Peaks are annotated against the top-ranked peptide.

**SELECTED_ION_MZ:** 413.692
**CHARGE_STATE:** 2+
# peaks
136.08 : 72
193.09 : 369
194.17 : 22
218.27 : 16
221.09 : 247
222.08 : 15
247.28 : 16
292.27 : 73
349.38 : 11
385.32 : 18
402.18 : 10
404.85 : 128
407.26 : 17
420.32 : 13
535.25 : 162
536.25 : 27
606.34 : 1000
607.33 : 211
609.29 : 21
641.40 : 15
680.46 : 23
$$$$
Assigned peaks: 218.27 y2, 349.38 y3, 535.25 y5, 606.34 y6, 221.09 b2, 292.27 b3, 407.26 b4, 609.29 b6, 680.46 b7, 193.09 a2, 404.85 prec-18^2, 136.08 imm(Y), 536.25 y5 13C, 607.33 y6 13C
Putative peptide: GYADAMAK
Match confidence: 0.99
Mods: none
Molecular formula: C35H55N9O12S
Calculated mass: 825.3691 Da
Intensity explained: 96%
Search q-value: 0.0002
Measured neutral mass: 825.369 Da
Residues the ladder does not order: G1-Y2

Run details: Species listed for the study: Bathymodiolus thermophilus and Bathymodiolus azoricus. Proteins were digested with trypsin. The fragment scans are low resolution (about ±0.5 m/z).